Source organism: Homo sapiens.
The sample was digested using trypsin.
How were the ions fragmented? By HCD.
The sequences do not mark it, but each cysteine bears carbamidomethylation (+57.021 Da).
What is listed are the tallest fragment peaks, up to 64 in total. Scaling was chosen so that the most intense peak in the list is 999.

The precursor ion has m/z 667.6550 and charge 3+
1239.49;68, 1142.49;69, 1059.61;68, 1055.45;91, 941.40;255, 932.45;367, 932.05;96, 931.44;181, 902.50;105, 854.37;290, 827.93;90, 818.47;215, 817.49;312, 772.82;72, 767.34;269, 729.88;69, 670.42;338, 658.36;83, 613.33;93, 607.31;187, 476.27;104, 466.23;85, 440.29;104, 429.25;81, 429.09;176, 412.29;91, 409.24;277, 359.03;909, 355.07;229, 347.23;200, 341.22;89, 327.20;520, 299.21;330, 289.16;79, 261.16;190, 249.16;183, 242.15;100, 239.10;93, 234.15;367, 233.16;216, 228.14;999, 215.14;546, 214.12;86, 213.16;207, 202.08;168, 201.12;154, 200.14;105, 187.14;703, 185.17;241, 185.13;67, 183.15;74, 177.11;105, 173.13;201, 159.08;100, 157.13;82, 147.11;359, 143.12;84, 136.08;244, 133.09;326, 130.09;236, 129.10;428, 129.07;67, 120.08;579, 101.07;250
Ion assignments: 120.08 is imm F; 129.10 is y(1)-H2O; 130.09 is y(1)-NH3; 147.11 is y(1); 200.14 is a(3); 228.14 is b(3); 234.15 is y(2); 299.21 is a(4); 327.20 is b(4); 347.23 is y(3); 412.29 is a(5); 440.29 is b(5); 476.27 is y(4); 607.31 is y(5); 767.34 is y(6); 772.82 is y(14)-NH3++; 854.37 is y(7); 941.40 is y(8); 1055.45 is y(9); 1142.49 is y(10); 1239.49 is y(11)-NH3
What it could be:
  GGLVLFSANSNSSCMELSK | 0.99
Modified residues: only the fixed ones
Elemental formula: C83H137N23O30S2
Monoisotopic mass: 1999.9343 Da
Precursor mass error: +4.4 ppm
Matched intensity: 40%
Bond coverage: 13 of 18
Organism: Homo sapiens
Observed mass: 1999.943 Da